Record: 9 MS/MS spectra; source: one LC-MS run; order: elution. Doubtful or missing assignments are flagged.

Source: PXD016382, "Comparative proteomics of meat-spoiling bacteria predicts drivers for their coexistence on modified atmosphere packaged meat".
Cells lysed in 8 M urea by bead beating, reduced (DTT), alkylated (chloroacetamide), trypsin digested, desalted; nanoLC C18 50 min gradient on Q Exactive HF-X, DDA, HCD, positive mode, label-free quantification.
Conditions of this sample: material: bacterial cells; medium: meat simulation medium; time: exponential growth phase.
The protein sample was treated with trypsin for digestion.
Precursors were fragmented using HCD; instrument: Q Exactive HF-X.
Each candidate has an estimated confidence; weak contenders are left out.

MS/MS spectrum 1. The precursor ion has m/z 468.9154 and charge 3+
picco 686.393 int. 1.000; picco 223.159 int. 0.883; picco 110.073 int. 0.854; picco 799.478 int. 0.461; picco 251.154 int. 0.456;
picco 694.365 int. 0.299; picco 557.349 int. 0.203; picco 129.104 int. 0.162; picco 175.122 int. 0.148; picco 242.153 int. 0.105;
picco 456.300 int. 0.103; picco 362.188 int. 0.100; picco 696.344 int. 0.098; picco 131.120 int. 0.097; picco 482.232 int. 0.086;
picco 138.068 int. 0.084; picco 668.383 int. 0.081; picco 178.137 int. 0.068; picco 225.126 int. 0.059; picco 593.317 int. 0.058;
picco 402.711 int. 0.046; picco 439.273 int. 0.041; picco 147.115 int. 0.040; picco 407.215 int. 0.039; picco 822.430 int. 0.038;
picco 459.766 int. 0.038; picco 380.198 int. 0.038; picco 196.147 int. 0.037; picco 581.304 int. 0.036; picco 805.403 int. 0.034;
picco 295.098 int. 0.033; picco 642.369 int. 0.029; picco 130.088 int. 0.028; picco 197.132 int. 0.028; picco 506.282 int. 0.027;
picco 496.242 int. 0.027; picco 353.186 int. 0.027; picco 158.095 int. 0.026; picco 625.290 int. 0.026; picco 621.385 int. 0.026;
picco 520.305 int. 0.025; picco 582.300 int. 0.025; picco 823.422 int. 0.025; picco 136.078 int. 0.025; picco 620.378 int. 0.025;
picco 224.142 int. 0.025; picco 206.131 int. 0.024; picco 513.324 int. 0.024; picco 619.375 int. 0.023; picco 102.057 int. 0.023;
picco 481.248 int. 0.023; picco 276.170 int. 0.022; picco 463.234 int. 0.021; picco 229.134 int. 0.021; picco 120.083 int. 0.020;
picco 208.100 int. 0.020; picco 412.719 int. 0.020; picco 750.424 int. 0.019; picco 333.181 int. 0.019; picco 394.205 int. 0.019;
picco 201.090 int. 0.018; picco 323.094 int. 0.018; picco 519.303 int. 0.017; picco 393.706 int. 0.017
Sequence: QLE[Dehydrated]EVKAEYGEK
Confidence: very weak
Lower-ranked matches: QLEE[Dehydrated]VKAEYGEK - very weak
These differ only in where the modification sits.
Matched peaks (first sequence):
m/z 102.057: imm E
m/z 129.104: y1-H2O
m/z 130.088: y1-NH3
m/z 136.078: imm Y
m/z 147.115: y1
m/z 224.142: b2-H2O
m/z 225.126: b2-NH3
m/z 242.153: b2
m/z 333.181: y3
m/z 353.186: b3
m/z 412.719: y7^2
m/z 463.234: prec-NH3^3
m/z 482.232: b4
m/z 496.242: y4
m/z 581.304: b5
m/z 582.300: y10^2
m/z 625.290: y5

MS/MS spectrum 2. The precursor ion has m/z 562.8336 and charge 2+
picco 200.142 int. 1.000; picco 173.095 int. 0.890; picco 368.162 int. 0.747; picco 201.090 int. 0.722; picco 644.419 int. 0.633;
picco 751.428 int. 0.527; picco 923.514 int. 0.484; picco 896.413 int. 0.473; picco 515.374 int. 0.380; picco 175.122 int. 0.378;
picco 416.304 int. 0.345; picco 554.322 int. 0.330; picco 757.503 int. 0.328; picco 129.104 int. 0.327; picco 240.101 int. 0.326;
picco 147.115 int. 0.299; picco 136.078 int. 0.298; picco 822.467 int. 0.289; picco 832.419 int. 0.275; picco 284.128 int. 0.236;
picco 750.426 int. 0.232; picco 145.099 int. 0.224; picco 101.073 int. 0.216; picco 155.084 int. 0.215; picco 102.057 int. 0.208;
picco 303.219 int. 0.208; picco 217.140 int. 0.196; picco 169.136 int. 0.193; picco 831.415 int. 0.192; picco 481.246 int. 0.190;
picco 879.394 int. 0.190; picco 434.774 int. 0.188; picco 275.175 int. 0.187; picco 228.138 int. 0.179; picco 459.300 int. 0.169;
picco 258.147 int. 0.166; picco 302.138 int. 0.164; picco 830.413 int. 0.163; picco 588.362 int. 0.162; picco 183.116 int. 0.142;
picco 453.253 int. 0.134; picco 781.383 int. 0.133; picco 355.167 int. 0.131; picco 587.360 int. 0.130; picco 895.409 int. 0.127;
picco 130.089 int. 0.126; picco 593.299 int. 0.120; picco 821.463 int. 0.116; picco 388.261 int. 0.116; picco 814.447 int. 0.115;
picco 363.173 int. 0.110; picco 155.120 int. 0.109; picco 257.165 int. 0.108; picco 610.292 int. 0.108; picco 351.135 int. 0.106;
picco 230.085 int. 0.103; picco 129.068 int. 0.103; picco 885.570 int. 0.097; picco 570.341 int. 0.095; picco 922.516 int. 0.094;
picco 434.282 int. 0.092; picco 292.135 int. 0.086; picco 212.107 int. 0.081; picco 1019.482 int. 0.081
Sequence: [Glu->pyro-Glu]-EQQLEVIKR
Confidence: moderate
Lower-ranked matches: nothing close
Matched peaks:
m/z 101.073: imm Q
m/z 102.057: imm E
m/z 175.122: y1
m/z 212.107: a2
m/z 240.101: b2
m/z 303.219: y2
m/z 351.135: b3-NH3
m/z 368.162: b3
m/z 416.304: y3
m/z 434.282: y7-H2O^2
m/z 434.774: y7-NH3^2
m/z 453.253: a4
m/z 481.246: b4
m/z 515.374: y4
m/z 554.322: prec-NH3^2
m/z 610.292: b5
m/z 644.419: y5
m/z 757.503: y6
m/z 885.570: y7

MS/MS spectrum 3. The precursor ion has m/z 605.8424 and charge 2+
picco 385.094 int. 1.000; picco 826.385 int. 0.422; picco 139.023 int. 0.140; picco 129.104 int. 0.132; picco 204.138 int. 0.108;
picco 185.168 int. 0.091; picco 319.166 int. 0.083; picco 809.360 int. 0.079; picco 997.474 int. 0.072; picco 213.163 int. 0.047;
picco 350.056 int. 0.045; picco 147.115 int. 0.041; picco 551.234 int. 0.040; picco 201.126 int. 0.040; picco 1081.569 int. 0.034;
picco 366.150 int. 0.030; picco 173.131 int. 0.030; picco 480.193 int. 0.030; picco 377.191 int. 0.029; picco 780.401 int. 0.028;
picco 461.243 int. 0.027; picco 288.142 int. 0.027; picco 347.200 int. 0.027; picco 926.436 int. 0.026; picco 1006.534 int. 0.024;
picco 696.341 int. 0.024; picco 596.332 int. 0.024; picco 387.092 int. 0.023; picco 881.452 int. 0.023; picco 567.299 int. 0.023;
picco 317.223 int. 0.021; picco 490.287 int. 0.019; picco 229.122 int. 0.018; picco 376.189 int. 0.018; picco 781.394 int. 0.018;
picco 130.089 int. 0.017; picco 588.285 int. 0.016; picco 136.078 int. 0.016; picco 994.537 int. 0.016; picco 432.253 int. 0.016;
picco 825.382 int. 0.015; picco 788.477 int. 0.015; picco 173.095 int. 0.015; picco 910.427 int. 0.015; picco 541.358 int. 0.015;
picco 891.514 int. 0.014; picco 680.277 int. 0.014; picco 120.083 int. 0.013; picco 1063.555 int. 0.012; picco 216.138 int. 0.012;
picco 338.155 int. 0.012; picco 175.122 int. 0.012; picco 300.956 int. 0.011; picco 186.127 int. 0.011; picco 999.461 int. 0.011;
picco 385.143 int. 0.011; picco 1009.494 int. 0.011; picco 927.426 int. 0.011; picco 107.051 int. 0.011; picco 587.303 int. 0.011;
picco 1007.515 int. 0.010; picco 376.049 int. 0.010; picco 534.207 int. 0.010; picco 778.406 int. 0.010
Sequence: unassigned

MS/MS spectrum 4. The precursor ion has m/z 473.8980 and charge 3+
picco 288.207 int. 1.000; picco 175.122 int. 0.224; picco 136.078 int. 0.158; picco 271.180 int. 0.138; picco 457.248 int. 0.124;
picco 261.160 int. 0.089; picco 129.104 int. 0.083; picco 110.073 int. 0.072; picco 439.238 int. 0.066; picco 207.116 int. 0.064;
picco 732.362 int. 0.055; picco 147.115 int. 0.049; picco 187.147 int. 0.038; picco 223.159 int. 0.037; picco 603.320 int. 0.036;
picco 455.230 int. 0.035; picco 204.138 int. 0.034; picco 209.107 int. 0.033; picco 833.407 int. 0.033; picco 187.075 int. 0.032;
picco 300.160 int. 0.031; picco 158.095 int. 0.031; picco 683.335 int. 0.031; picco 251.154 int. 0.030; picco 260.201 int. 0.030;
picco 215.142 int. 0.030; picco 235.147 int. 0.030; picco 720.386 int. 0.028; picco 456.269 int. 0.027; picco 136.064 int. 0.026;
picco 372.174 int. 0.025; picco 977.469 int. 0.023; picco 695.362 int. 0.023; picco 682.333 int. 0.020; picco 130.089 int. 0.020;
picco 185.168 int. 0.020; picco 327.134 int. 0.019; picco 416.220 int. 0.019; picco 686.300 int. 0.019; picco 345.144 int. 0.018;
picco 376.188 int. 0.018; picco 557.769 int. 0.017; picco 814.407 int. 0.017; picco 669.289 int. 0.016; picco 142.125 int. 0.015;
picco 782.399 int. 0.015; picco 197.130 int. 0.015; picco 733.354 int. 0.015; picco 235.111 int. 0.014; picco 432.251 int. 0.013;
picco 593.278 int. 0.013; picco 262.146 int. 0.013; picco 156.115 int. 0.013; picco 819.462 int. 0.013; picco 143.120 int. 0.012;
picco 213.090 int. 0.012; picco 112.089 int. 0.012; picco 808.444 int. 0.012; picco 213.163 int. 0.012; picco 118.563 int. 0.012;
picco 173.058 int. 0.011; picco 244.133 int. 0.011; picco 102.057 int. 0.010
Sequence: AYAHYSD[Dehydrated]LTPDGK
Confidence: very weak
Lower-ranked matches: AYAHYSDLT[Dehydrated]PDGK - very weak; AYAHYS[Dehydrated]DLTPDGK - very weak
These differ only in where the modification sits.
Matched peaks (first sequence):
m/z 110.073: imm H
m/z 129.104: y1-H2O
m/z 130.089: y1-NH3
m/z 136.078: imm Y
m/z 147.115: y1
m/z 204.138: y2
m/z 207.116: a2
m/z 235.111: b2
m/z 416.220: y4
m/z 557.769: y10^2
m/z 814.407: y8
m/z 977.469: y9

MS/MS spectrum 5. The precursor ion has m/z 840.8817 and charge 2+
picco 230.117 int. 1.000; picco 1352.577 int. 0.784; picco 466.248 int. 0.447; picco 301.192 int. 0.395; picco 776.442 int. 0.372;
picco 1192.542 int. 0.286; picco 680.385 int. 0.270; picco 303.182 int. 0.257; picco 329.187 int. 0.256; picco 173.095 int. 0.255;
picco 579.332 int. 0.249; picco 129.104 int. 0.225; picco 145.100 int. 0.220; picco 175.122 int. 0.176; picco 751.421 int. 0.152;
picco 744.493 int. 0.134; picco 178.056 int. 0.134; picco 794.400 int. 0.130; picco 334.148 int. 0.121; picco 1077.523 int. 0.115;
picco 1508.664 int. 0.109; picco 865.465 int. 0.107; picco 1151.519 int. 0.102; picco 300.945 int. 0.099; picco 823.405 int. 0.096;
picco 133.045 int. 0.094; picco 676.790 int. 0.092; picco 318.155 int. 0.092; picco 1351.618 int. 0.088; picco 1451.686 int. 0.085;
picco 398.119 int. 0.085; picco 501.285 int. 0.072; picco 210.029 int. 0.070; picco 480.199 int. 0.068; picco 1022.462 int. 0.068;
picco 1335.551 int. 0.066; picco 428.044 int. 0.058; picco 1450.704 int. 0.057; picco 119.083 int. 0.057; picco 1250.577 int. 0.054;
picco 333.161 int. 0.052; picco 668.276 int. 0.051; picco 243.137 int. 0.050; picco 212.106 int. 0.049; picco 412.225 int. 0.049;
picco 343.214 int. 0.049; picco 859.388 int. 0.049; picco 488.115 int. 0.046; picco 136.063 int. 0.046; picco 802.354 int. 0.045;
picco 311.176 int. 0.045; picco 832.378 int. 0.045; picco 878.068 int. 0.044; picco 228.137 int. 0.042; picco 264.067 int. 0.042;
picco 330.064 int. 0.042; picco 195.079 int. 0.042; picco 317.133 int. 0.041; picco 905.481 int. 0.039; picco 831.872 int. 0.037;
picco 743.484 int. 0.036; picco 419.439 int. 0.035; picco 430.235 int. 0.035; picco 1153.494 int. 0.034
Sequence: TAGVC[Carbamidomethyl]DD[Dehydrated]DNATLYQR
Confidence: weak
Lower-ranked matches: TAGVC[Carbamidomethyl]DDD[Dehydrated]NATLYQR - weak
These differ only in where the modification sits.
Source protein: Adenylate kinase (adk, A0A1D2KD15)
Protein positions: 146-160
Matched peaks (first sequence):
m/z 133.045: imm C(cam)
m/z 145.100: a2
m/z 173.095: b2
m/z 175.122: y1
m/z 212.106: b3-H2O
m/z 228.137: internal-AGV
m/z 230.117: b3
m/z 301.192: a4
m/z 303.182: y2
m/z 311.176: b4-H2O
m/z 317.133: internal-GVC[Carbamidomethyl]
m/z 329.187: b4
m/z 466.248: y3
m/z 488.115: internal-C[Carbamidomethyl]DD[Dehydrated]D
m/z 579.332: y4
m/z 668.276: y11-NH3^2
m/z 676.790: y11^2
m/z 680.385: y5
m/z 751.421: y6
m/z 831.872: prec-H2O^2
m/z 832.378: prec-H2O^2 13C
m/z 865.465: y7
m/z 1192.542: y10
m/z 1335.551: y11-NH3
m/z 1352.577: y11
m/z 1508.664: y13

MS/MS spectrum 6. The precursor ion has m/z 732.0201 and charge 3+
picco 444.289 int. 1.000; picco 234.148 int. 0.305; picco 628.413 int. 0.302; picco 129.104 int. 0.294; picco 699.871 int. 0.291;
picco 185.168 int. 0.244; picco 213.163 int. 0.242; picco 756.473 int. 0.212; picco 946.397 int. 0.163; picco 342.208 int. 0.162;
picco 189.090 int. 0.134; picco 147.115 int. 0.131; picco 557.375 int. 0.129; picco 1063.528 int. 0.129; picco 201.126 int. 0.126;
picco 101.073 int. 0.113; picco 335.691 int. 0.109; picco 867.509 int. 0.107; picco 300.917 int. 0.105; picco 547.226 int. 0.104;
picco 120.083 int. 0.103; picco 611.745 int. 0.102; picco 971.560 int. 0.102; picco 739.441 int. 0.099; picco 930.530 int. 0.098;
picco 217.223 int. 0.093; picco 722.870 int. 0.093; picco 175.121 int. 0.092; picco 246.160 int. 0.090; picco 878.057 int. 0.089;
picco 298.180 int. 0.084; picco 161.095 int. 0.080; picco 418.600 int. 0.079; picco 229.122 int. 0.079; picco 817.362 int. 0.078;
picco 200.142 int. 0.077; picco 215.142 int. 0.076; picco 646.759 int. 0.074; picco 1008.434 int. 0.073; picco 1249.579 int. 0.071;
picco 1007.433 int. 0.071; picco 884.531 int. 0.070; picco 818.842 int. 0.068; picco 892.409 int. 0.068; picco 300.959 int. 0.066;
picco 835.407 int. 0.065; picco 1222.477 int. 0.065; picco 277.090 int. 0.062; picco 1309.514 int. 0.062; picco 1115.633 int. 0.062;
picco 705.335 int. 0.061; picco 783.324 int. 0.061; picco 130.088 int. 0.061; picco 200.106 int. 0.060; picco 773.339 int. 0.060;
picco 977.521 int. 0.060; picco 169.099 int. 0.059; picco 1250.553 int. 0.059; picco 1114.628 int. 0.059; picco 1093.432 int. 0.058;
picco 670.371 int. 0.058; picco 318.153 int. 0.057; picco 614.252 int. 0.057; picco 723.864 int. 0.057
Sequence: TSFNHTEEM[Oxidation]ESQQALPLSK at M+1
Confidence: very strong
Lower-ranked matches: nothing close
PTMs: oxidation on M9
Molecular formula: C92H145N25O35S
Share of listed intensity explained: 59%
Bond coverage: 12 of 18
Source protein: DNA repair protein RadA (radA, A0A1D2KGY7)
Protein positions: 48-66
Matched peaks:
m/z 101.073: imm Q
m/z 120.083: imm F
m/z 129.104: y1-H2O
m/z 130.088: y1-NH3
m/z 147.115: y1
m/z 161.095: a2
m/z 189.090: b2
m/z 200.106: internal-QA
m/z 201.126: internal-LS
m/z 234.148: y2
m/z 277.090: internal-EM[Oxidation]
m/z 298.180: internal-PLS
m/z 318.153: b3-H2O
m/z 444.289: y4
m/z 547.226: b9^2
m/z 557.375: y5
m/z 611.745: b10^2
m/z 628.413: y6
m/z 646.759: b11-NH3^2
m/z 739.441: y7-NH3
m/z 756.473: y7
m/z 783.324: b13^2
m/z 817.362: b7
m/z 818.842: b14^2
m/z 867.509: y8-NH3
m/z 884.531: y8
m/z 946.397: b8
m/z 971.560: y9
m/z 1093.432: b9
m/z 1222.477: b10
m/z 1309.514: b11

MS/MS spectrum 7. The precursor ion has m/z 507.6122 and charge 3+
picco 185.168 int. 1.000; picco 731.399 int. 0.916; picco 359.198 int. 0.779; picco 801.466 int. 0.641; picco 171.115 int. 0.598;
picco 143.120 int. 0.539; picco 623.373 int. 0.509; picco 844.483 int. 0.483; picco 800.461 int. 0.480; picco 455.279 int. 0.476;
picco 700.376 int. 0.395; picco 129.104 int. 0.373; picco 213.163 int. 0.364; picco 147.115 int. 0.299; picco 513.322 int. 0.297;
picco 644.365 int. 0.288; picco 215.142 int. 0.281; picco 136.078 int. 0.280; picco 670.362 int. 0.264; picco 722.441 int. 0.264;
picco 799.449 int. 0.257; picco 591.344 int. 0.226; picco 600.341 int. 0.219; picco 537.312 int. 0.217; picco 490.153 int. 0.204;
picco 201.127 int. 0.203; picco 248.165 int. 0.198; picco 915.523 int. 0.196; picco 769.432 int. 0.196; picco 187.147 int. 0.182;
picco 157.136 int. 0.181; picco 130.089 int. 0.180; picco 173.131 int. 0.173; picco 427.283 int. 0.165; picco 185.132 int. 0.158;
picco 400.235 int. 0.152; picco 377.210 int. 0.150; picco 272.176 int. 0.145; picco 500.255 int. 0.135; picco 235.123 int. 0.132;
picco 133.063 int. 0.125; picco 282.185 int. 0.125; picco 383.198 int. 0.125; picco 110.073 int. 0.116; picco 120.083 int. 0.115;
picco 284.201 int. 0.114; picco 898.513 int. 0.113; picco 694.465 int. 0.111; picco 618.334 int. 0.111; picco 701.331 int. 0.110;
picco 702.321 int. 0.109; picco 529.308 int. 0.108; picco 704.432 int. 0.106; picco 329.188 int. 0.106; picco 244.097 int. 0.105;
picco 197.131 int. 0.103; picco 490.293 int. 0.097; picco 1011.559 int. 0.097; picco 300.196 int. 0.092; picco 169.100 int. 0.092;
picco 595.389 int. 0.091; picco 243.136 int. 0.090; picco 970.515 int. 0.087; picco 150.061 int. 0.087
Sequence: VAD[Dehydrated]EIEIVGIHDTK
Confidence: weak
Lower-ranked matches: VADE[Dehydrated]IEIVGIHDTK - weak; VADEIE[Dehydrated]IVGIHDTK - very weak
These differ only in where the modification sits.
Source protein: Elongation factor Tu (tuf, A0A1D2KGU1)
Protein positions: 239-252
Matched peaks (first sequence):
m/z 110.073: imm H
m/z 129.104: y1-H2O
m/z 130.089: y1-NH3
m/z 143.120: a2
m/z 147.115: y1
m/z 171.115: b2
m/z 248.165: y2
m/z 500.255: y4
m/z 670.362: y6
m/z 769.432: y7
m/z 1011.559: y9

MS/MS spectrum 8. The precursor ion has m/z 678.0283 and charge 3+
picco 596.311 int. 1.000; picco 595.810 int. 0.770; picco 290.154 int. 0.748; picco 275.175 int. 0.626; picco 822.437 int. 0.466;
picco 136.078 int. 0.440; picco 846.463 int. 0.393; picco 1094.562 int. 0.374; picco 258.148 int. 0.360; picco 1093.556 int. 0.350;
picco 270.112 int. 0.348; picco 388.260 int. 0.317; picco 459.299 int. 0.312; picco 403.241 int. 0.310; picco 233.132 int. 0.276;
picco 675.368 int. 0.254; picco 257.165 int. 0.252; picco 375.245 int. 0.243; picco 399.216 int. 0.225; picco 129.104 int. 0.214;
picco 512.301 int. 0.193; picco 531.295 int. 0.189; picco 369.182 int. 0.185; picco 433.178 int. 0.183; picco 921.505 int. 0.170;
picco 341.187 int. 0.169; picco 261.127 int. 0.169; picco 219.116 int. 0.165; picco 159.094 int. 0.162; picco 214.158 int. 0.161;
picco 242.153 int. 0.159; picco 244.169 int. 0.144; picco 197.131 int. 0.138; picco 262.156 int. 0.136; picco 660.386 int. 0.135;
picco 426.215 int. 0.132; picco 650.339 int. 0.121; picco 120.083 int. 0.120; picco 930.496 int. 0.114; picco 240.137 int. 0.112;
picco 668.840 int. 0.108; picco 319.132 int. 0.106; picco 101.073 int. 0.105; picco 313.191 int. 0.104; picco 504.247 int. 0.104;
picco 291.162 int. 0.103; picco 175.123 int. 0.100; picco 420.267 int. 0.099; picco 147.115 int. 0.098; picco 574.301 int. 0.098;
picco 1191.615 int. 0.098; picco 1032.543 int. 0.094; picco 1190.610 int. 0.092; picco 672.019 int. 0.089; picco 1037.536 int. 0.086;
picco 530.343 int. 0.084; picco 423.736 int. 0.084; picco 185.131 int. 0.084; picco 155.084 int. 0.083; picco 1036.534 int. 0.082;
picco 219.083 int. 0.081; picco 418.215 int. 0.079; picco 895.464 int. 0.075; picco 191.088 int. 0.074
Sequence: QIEAQTAEKWPVTC[Carbamidomethyl]LTR at M+1
Confidence: moderate
Lower-ranked matches: nothing close
Matched peaks:
m/z 101.073: a1
m/z 159.094: imm W
m/z 175.123: y1
m/z 214.158: a2
m/z 242.153: b2
m/z 423.736: y7^2
m/z 650.339: y5
m/z 672.019: prec-NH3^3
m/z 846.463: y7
m/z 895.464: y15^2
m/z 1032.543: y8

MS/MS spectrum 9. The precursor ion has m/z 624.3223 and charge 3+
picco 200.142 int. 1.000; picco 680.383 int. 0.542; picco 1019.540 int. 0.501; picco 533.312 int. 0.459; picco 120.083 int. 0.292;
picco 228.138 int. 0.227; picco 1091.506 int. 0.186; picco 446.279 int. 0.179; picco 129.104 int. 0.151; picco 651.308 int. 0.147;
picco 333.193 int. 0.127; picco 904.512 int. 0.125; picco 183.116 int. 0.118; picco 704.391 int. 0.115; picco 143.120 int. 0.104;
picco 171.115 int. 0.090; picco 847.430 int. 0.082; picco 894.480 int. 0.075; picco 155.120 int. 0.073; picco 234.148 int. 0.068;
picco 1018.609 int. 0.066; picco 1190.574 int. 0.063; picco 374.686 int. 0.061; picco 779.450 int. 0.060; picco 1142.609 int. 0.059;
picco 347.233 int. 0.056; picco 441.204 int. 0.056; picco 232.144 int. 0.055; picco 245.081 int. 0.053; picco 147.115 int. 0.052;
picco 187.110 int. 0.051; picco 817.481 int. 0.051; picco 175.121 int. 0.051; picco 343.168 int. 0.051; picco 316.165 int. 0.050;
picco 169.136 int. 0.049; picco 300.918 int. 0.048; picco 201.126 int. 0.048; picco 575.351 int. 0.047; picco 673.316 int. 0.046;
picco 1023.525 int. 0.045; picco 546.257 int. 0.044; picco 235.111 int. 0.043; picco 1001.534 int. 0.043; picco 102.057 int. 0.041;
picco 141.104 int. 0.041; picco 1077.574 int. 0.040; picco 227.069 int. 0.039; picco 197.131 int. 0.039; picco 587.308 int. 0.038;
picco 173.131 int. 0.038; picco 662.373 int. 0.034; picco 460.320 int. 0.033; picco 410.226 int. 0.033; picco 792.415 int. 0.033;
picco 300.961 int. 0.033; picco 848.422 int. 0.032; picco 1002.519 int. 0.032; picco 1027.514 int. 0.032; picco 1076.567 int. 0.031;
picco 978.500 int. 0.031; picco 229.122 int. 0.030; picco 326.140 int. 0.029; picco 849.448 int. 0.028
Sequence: unidentified